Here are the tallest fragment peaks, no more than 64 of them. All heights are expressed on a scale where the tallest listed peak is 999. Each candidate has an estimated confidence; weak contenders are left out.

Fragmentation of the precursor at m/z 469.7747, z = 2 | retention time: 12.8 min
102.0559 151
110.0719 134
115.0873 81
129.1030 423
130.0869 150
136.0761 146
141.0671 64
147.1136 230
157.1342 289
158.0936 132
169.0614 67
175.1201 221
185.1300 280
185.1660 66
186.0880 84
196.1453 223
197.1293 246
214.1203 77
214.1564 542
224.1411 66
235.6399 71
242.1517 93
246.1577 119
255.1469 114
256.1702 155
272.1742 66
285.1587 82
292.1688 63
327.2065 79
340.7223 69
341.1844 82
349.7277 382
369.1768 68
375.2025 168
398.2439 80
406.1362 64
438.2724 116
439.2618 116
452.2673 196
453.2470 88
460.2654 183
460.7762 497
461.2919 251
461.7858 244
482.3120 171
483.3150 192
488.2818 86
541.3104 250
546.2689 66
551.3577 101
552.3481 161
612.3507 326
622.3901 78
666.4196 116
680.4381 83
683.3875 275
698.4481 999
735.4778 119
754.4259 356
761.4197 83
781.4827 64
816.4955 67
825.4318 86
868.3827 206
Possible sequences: {"ALAAAAPPTR": "90%"}
PTMs: none
Precursor mass error: +0.4 ppm
Share of listed intensity explained: 31%
Bond coverage: 5 of 9
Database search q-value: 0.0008
Protein match: Metal transporter (C3Y92_00615, A0A4P6HX52)
Protein positions: 134-143
Precursor neutral mass: 937.535 Da
Residues the ladder does not order: A1-L2, A6-T9
Labelled peaks: 157.13 (a2); 158.09 (y1-NH3); 175.12 (y1); 185.13 (b2); 214.12 (AAA internal); 256.17 (b3); 285.16 (AAAA internal); 327.21 (b4); 398.24 (b5); 452.27 (y4-H2O); 453.25 (y4-NH3); 460.78 (parent-H2O 2+); 541.31 (y5); 612.35 (y6); 683.39 (y7); 754.43 (y8)

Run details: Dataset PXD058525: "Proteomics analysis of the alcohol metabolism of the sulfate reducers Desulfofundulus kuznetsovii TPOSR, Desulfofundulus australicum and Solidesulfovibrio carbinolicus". Experimental condition: material: cells; genotype: wild type; treatment: electron donor: methanol; dose: 20 mM; medium: sulfate basal medium with cobalt and vitamin B12; time: mid-exponential phase. Enzyme: trypsin. These are HCD spectra acquired on Orbitrap Exploris 480.